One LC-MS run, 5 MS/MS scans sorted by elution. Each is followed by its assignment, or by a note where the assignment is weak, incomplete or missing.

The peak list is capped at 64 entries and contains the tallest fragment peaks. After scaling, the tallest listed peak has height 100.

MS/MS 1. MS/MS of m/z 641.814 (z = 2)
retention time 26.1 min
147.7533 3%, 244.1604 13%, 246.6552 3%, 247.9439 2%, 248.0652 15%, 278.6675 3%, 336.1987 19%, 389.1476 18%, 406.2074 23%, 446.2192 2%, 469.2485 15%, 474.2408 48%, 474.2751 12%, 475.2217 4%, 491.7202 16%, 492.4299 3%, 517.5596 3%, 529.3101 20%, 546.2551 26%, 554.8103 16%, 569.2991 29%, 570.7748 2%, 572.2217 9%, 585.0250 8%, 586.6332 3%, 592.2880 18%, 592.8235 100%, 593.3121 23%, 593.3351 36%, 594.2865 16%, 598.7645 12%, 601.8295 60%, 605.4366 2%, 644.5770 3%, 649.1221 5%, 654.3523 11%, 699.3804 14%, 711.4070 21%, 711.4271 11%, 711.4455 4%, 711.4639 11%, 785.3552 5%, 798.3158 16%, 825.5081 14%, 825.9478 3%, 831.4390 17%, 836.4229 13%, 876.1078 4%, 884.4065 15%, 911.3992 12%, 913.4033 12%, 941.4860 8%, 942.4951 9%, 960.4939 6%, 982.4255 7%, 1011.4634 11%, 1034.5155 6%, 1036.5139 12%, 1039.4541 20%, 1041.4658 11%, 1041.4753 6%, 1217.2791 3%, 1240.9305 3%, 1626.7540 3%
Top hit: S[Phospho]RFTPELQPK - weak or SRFT[Phospho]PELQPK - very weak
Same sequence; the site is what is uncertain.
From protein: Mediator of DNA damage checkpoint protein 1 (MDC1, Q14676) | Organism: Homo sapiens | Observed mass: 1281.613 Da
Annotated peaks (best match):
147.7533 3% "unassigned", 244.1604 13% "unassigned", 246.6552 3% "unassigned", 247.9439 2% "unassigned", 248.0652 15% "unassigned", 278.6675 3% "unassigned", 336.1987 19% "unassigned", 389.1476 18% "unassigned", 406.2074 23% "unassigned", 446.2192 2% "unassigned", 469.2485 15% "unassigned", 474.2408 48% "b4-H3PO4", 474.2751 12% "unassigned", 475.2217 4% "unassigned", 491.7202 16% "unassigned", 492.4299 3% "unassigned", 517.5596 3% "unassigned", 529.3101 20% "unassigned", 546.2551 26% "unassigned", 554.8103 16% "unassigned", 569.2991 29% "unassigned", 570.7748 2% "unassigned", 572.2217 9% "b4", 585.0250 8% "unassigned", 586.6332 3% "unassigned", 592.2880 18% "unassigned", 592.8235 100% "p-H3PO4²⁺", 593.3121 23% "unassigned", 593.3351 36% "unassigned", 594.2865 16% "unassigned", 598.7645 12% "unassigned", 601.8295 60% "unassigned", 605.4366 2% "unassigned", 644.5770 3% "unassigned", 649.1221 5% "unassigned", 654.3523 11% "unassigned", 699.3804 14% "unassigned", 711.4070 21% "y6", 711.4271 11% "unassigned", 711.4455 4% "unassigned", 711.4639 11% "unassigned", 785.3552 5% "unassigned", 798.3158 16% "b6", 825.5081 14% "unassigned", 825.9478 3% "unassigned", 831.4390 17% "unassigned", 836.4229 13% "unassigned", 876.1078 4% "unassigned", 884.4065 15% "unassigned", 911.3992 12% "b7", 913.4033 12% "unassigned", 941.4860 8% "b8-H3PO4", 942.4951 9% "y8-NH3", 960.4939 6% "unassigned", 982.4255 7% "unassigned", 1011.4634 11% "a8", 1034.5155 6% "unassigned", 1036.5139 12% "unassigned", 1039.4541 20% "b8", 1041.4658 11% "unassigned", 1041.4753 6% "unassigned", 1217.2791 3% "unassigned", 1240.9305 3% "unassigned", 1626.7540 3% "unassigned"

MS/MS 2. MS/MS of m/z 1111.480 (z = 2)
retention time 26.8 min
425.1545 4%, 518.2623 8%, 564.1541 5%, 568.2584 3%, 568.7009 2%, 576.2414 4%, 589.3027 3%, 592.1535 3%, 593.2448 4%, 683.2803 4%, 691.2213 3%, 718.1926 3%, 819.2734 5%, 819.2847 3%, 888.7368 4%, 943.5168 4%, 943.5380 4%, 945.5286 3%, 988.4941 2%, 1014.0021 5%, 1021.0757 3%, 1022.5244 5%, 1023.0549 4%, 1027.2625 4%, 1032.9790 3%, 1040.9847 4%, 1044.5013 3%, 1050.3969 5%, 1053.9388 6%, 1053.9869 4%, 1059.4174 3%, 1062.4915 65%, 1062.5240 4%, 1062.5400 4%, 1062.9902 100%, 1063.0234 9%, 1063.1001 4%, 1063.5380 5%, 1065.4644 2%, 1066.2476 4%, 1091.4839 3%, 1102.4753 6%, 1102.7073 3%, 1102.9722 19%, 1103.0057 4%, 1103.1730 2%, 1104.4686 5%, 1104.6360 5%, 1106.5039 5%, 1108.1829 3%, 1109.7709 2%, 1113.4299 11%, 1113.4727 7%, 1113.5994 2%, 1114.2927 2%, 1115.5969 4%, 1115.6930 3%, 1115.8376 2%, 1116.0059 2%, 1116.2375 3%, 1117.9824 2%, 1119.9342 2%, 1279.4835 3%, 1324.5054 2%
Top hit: S[Phospho]RTS[Phospho]VQTEDDQLIAGQSAR - weak or S[Phospho]RT[Phospho]SVQTEDDQLIAGQSAR - very weak or SRT[Phospho]S[Phospho]VQTEDDQLIAGQSAR - very weak
Same sequence; the site is what is uncertain.
Observed mass: 2220.945 Da
Annotated peaks (best match):
425.1545 4% "b3", 518.2623 8% "y5", 564.1541 5% "a4", 568.2584 3% "unassigned", 568.7009 2% "unassigned", 576.2414 4% "unassigned", 589.3027 3% "y6", 592.1535 3% "b4", 593.2448 4% "b5-H3PO4", 683.2803 4% "unassigned", 691.2213 3% "b5", 718.1926 3% "unassigned", 819.2734 5% "unassigned", 819.2847 3% "b6", 888.7368 4% "unassigned", 943.5168 4% "unassigned", 943.5380 4% "y9", 945.5286 3% "unassigned", 988.4941 2% "unassigned", 1014.0021 5% "unassigned", 1021.0757 3% "unassigned", 1022.5244 5% "unassigned", 1023.0549 4% "unassigned", 1027.2625 4% "unassigned", 1032.9790 3% "unassigned", 1040.9847 4% "unassigned", 1044.5013 3% "unassigned", 1050.3969 5% "unassigned", 1053.9388 6% "unassigned", 1053.9869 4% "unassigned", 1059.4174 3% "unassigned", 1062.4915 65% "p-H3PO4²⁺", 1062.5240 4% "unassigned", 1062.5400 4% "unassigned", 1062.9902 100% "p-H3PO4²⁺ iso1", 1063.0234 9% "unassigned", 1063.1001 4% "unassigned", 1063.5380 5% "unassigned", 1065.4644 2% "unassigned", 1066.2476 4% "unassigned", 1091.4839 3% "unassigned", 1102.4753 6% "p-H2O²⁺", 1102.7073 3% "unassigned", 1102.9722 19% "p-NH3²⁺", 1103.0057 4% "unassigned", 1103.1730 2% "unassigned", 1104.4686 5% "unassigned", 1104.6360 5% "unassigned", 1106.5039 5% "unassigned", 1108.1829 3% "unassigned", 1109.7709 2% "unassigned", 1113.4299 11% "unassigned", 1113.4727 7% "unassigned", 1113.5994 2% "unassigned", 1114.2927 2% "unassigned", 1115.5969 4% "unassigned", 1115.6930 3% "unassigned", 1115.8376 2% "unassigned", 1116.0059 2% "unassigned", 1116.2375 3% "unassigned", 1117.9824 2% "unassigned", 1119.9342 2% "unassigned", 1279.4835 3% "unassigned", 1324.5054 2% "unassigned"

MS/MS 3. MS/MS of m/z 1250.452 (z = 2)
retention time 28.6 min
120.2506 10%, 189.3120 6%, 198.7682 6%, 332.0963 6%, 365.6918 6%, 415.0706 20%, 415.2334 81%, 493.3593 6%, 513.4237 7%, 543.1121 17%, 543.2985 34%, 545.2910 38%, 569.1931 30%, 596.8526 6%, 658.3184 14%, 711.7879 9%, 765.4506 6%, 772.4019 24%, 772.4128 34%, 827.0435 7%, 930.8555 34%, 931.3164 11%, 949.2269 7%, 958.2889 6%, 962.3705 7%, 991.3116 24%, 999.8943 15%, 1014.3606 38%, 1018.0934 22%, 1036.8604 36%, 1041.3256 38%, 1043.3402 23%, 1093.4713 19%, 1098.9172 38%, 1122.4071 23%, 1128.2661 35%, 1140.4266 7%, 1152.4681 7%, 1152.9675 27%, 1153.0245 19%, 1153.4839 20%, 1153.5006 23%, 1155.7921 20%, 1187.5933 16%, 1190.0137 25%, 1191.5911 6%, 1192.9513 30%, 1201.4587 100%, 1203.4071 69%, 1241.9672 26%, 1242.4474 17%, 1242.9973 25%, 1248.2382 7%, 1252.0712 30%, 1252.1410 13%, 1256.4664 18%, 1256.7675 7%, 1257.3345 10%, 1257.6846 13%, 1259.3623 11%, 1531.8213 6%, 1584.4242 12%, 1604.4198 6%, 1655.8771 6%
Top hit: C[Carbamidomethyl]S[Phospho]SSSGGGSS[Phospho]GDEDGLELDGAPGGGK - very weak or C[Carbamidomethyl]S[Phospho]SSSGGGS[Phospho]SGDEDGLELDGAPGGGK - very weak or C[Carbamidomethyl]SS[Phospho]SSGGGSS[Phospho]GDEDGLELDGAPGGGK - very weak or C[Carbamidomethyl]SS[Phospho]SSGGGS[Phospho]SGDEDGLELDGAPGGGK - very weak
Same sequence; the site is what is uncertain.
Observed mass: 2498.889 Da
Annotated peaks (best match):
120.2506 10% "unassigned", 189.3120 6% "unassigned", 198.7682 6% "unassigned", 332.0963 6% "unassigned", 365.6918 6% "unassigned", 415.0706 20% "b3", 415.2334 81% "y5", 493.3593 6% "unassigned", 513.4237 7% "unassigned", 543.1121 17% "unassigned", 543.2985 34% "y7", 545.2910 38% "unassigned", 569.1931 30% "unassigned", 596.8526 6% "unassigned", 658.3184 14% "y8", 711.7879 9% "unassigned", 765.4506 6% "unassigned", 772.4019 24% "unassigned", 772.4128 34% "unassigned", 827.0435 7% "unassigned", 930.8555 34% "unassigned", 931.3164 11% "unassigned", 949.2269 7% "unassigned", 958.2889 6% "unassigned", 962.3705 7% "unassigned", 991.3116 24% "unassigned", 999.8943 15% "y22²⁺", 1014.3606 38% "unassigned", 1018.0934 22% "unassigned", 1036.8604 36% "unassigned", 1041.3256 38% "unassigned", 1043.3402 23% "unassigned", 1093.4713 19% "unassigned", 1098.9172 38% "unassigned", 1122.4071 23% "unassigned", 1128.2661 35% "unassigned", 1140.4266 7% "unassigned", 1152.4681 7% "unassigned", 1152.9675 27% "unassigned", 1153.0245 19% "unassigned", 1153.4839 20% "unassigned", 1153.5006 23% "unassigned", 1155.7921 20% "unassigned", 1187.5933 16% "unassigned", 1190.0137 25% "unassigned", 1191.5911 6% "unassigned", 1192.9513 30% "unassigned", 1201.4587 100% "p-H3PO4²⁺", 1203.4071 69% "unassigned", 1241.9672 26% "unassigned", 1242.4474 17% "unassigned", 1242.9973 25% "unassigned", 1248.2382 7% "unassigned", 1252.0712 30% "unassigned", 1252.1410 13% "unassigned", 1256.4664 18% "unassigned", 1256.7675 7% "unassigned", 1257.3345 10% "unassigned", 1257.6846 13% "unassigned", 1259.3623 11% "unassigned", 1531.8213 6% "unassigned", 1584.4242 12% "unassigned", 1604.4198 6% "unassigned", 1655.8771 6% "unassigned"

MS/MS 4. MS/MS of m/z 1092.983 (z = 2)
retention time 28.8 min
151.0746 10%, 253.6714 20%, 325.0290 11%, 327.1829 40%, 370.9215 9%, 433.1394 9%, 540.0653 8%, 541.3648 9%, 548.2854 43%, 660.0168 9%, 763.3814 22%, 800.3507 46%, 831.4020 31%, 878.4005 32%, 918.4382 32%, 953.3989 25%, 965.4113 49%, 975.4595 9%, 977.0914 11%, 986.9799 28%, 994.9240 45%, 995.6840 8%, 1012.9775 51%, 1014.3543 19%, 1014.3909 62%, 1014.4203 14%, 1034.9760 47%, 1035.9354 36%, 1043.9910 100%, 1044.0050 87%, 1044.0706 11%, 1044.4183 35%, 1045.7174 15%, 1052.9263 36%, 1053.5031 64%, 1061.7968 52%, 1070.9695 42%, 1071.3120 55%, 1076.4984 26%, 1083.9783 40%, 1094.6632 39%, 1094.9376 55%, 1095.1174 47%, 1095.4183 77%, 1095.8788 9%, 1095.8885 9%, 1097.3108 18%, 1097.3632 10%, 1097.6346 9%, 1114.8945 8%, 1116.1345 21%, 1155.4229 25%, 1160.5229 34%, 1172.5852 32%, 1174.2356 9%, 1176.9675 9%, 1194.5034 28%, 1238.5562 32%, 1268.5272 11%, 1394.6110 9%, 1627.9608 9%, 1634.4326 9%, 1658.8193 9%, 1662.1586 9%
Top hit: S[Phospho]LGGESSGGTTPVGSFHTEAAR - weak
Observed mass: 2183.951 Da
Annotated peaks:
151.0746 10% "unassigned", 253.6714 20% "unassigned", 325.0290 11% "unassigned", 327.1829 40% "unassigned", 370.9215 9% "unassigned", 433.1394 9% "unassigned", 540.0653 8% "unassigned", 541.3648 9% "unassigned", 548.2854 43% "unassigned", 660.0168 9% "unassigned", 763.3814 22% "unassigned", 800.3507 46% "unassigned", 831.4020 31% "y7", 878.4005 32% "unassigned", 918.4382 32% "y8", 953.3989 25% "unassigned", 965.4113 49% "unassigned", 975.4595 9% "y9", 977.0914 11% "unassigned", 986.9799 28% "unassigned", 994.9240 45% "unassigned", 995.6840 8% "unassigned", 1012.9775 51% "unassigned", 1014.3543 19% "unassigned", 1014.3909 62% "b11", 1014.4203 14% "unassigned", 1034.9760 47% "unassigned", 1035.9354 36% "unassigned", 1043.9910 100% "p-H3PO4²⁺", 1044.0050 87% "unassigned", 1044.0706 11% "unassigned", 1044.4183 35% "unassigned", 1045.7174 15% "unassigned", 1052.9263 36% "unassigned", 1053.5031 64% "unassigned", 1061.7968 52% "unassigned", 1070.9695 42% "unassigned", 1071.3120 55% "unassigned", 1076.4984 26% "unassigned", 1083.9783 40% "p-H2O²⁺", 1094.6632 39% "unassigned", 1094.9376 55% "unassigned", 1095.1174 47% "unassigned", 1095.4183 77% "unassigned", 1095.8788 9% "unassigned", 1095.8885 9% "unassigned", 1097.3108 18% "unassigned", 1097.3632 10% "unassigned", 1097.6346 9% "unassigned", 1114.8945 8% "unassigned", 1116.1345 21% "unassigned", 1155.4229 25% "unassigned", 1160.5229 34% "unassigned", 1172.5852 32% "unassigned", 1174.2356 9% "unassigned", 1176.9675 9% "unassigned", 1194.5034 28% "unassigned", 1238.5562 32% "unassigned", 1268.5272 11% "unassigned", 1394.6110 9% "unassigned", 1627.9608 9% "unassigned", 1634.4326 9% "unassigned", 1658.8193 9% "unassigned", 1662.1586 9% "unassigned"

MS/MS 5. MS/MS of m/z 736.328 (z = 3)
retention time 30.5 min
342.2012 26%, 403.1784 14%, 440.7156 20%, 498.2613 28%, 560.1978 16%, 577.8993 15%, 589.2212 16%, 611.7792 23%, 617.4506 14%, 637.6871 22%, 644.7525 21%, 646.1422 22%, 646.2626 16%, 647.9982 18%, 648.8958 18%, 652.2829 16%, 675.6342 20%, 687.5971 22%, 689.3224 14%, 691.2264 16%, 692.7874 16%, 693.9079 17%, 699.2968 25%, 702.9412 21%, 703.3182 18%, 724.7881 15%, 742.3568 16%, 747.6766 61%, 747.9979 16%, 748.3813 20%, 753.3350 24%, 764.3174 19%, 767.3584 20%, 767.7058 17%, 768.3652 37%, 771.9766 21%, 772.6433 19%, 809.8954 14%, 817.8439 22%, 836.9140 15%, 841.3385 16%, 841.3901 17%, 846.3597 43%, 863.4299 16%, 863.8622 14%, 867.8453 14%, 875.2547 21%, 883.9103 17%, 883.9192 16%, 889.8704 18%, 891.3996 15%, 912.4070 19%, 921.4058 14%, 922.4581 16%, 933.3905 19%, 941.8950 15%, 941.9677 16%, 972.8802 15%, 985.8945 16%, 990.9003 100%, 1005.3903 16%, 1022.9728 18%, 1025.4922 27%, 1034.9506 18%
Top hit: LIDSSGSASVLTHS[Phospho]SS[Phospho]GNSLK - very weak or LIDSSGSASVLTHSS[Phospho]S[Phospho]GNSLK - very weak or LIDSSGSASVLTHS[Phospho]S[Phospho]SGNSLK - very weak or LIDSSGSASVLTHS[Phospho]SSGNS[Phospho]LK - very weak
Same sequence; the site is what is uncertain.
Observed mass: 2205.962 Da
Annotated peaks (best match):
342.2012 26% "b3", 403.1784 14% "unassigned", 440.7156 20% "unassigned", 498.2613 28% "b5-H2O", 560.1978 16% "unassigned", 577.8993 15% "unassigned", 589.2212 16% "y10²⁺", 611.7792 23% "unassigned", 617.4506 14% "unassigned", 637.6871 22% "unassigned", 644.7525 21% "unassigned", 646.1422 22% "unassigned", 646.2626 16% "unassigned", 647.9982 18% "unassigned", 648.8958 18% "unassigned", 652.2829 16% "unassigned", 675.6342 20% "unassigned", 687.5971 22% "unassigned", 689.3224 14% "unassigned", 691.2264 16% "unassigned", 692.7874 16% "unassigned", 693.9079 17% "unassigned", 699.2968 25% "unassigned", 702.9412 21% "unassigned", 703.3182 18% "unassigned", 724.7881 15% "unassigned", 742.3568 16% "unassigned", 747.6766 61% "unassigned", 747.9979 16% "unassigned", 748.3813 20% "unassigned", 753.3350 24% "unassigned", 764.3174 19% "unassigned", 767.3584 20% "unassigned", 767.7058 17% "unassigned", 768.3652 37% "unassigned", 771.9766 21% "unassigned", 772.6433 19% "unassigned", 809.8954 14% "unassigned", 817.8439 22% "y15²⁺", 836.9140 15% "unassigned", 841.3385 16% "y8-H3PO4", 841.3901 17% "unassigned", 846.3597 43% "y16²⁺", 863.4299 16% "unassigned", 863.8622 14% "unassigned", 867.8453 14% "unassigned", 875.2547 21% "unassigned", 883.9103 17% "unassigned", 883.9192 16% "unassigned", 889.8704 18% "y17²⁺", 891.3996 15% "unassigned", 912.4070 19% "unassigned", 921.4058 14% "unassigned", 922.4581 16% "unassigned", 933.3905 19% "y18²⁺", 941.8950 15% "unassigned", 941.9677 16% "unassigned", 972.8802 15% "unassigned", 985.8945 16% "unassigned", 990.9003 100% "y19²⁺", 1005.3903 16% "unassigned", 1022.9728 18% "unassigned", 1025.4922 27% "unassigned", 1034.9506 18% "unassigned"

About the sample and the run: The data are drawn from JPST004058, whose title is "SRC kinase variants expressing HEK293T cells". Derived from Homo sapiens. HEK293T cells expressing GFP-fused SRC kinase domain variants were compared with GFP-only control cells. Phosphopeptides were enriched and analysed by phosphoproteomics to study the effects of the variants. Digestion was done with trypsin.